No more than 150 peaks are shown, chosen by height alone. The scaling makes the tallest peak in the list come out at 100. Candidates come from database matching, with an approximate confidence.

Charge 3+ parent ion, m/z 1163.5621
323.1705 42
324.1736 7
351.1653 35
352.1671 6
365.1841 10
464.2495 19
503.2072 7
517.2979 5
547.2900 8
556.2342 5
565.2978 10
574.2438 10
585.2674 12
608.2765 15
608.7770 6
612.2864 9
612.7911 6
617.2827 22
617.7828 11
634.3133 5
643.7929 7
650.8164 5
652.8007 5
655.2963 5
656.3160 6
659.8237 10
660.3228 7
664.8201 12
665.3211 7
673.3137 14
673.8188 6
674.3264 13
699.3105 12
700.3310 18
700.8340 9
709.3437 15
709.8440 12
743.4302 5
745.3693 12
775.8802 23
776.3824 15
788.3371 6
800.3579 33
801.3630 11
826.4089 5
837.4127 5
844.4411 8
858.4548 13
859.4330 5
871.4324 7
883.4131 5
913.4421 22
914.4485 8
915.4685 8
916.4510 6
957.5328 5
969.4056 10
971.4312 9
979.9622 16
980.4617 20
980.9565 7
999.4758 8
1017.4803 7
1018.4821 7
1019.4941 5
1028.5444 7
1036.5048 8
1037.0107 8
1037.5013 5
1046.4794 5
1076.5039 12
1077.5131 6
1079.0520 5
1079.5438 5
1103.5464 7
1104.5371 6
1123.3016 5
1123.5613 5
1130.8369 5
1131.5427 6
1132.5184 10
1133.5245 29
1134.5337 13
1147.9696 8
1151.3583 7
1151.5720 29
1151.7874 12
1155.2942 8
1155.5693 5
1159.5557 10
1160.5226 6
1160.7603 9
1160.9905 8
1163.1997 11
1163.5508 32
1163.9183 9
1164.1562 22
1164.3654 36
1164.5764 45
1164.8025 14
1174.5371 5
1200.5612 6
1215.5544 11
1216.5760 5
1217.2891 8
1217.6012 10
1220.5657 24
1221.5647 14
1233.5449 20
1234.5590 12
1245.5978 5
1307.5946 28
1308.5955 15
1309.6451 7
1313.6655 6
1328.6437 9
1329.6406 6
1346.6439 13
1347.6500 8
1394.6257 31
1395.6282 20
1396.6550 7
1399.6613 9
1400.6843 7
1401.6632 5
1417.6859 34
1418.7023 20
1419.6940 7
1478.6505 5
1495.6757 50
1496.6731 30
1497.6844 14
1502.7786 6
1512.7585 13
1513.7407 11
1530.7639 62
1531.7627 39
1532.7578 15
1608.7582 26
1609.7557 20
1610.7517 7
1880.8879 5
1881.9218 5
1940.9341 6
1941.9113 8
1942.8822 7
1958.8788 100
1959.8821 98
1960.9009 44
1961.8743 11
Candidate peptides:
1. SGETQAVDKTDTIAIPN[Ammonia-loss]GVITSSSGYITNGYMSK 60%
2. other 40%
Fragment ions: 351.17 internal PN[Ammonia-loss]GV; 352.17 internal PN[Ammonia-loss]GV M+1; 365.18 y3; 464.25 internal PN[Ammonia-loss]GVI; 503.21 b5; 556.23 b6-H2O; 565.30 internal PN[Ammonia-loss]GVIT; 574.24 b6; 585.27 y5; 608.28 b12-H2O²⁺; 608.78 b12-H2O²⁺ M+1; 617.28 b12²⁺; 617.78 b12²⁺ M+1; 655.30 b7-H2O; 664.82 b13-H2O²⁺; 665.32 b13-H2O²⁺ M+1; 673.31 b7; 699.31 y6; 700.33 b14-H2O²⁺; 700.83 b14-H2O²⁺ M+1; 709.34 b14²⁺; 709.84 b14²⁺ M+1; 788.34 b8; 800.36 y7; 801.36 y7 M+1; 913.44 y8; 914.45 y8 M+1; 971.43 y19-NH3²⁺; 979.96 y19²⁺; 980.46 y19²⁺ M+1; 980.96 y19²⁺ M+2; 999.48 b10-H2O; 1017.48 b10; 1018.48 b10 M+1; 1019.49 b10 M+2; 1036.50 y20²⁺; 1037.01 y20²⁺ M+1; 1076.50 y9; 1077.51 y9 M+1; 1132.52 b11; 1133.52 y10; 1134.53 y10 M+1; 1215.55 b12-H2O; 1220.57 y11; 1221.56 y11 M+1; 1233.54 b12; 1234.56 b12 M+1; 1307.59 y12; 1308.60 y12 M+1; 1328.64 b13-H2O; 1329.64 b13-H2O M+1; 1346.64 b13; 1347.65 b13 M+1; 1394.63 y13; 1395.63 y13 M+1; 1399.66 b14-H2O; 1417.69 b14; 1478.65 y14-NH3; 1495.68 y14; 1496.67 y14 M+1; 1497.68 y14 M+2; 1512.76 b15-H2O; 1513.74 b15-NH3; 1530.76 b15; 1531.76 b15 M+1; 1532.76 b15 M+2; 1608.76 y15; 1609.76 y15 M+1; 1610.75 y15 M+2; 1941.91 y19-NH3

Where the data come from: The sample material stems from Mus musculus. The sample: strain: NRAS-mutated mouse melanoma cells; material: cultured melanoma cells; medium: HAM F-12 with 10% fetal bovine serum; extract: anti-ARAF immunoprecipitation, on-bead tryptic digest. Digestion: trypsin. Fragmentation by HCD; spectra measured on Q Exactive HF-X.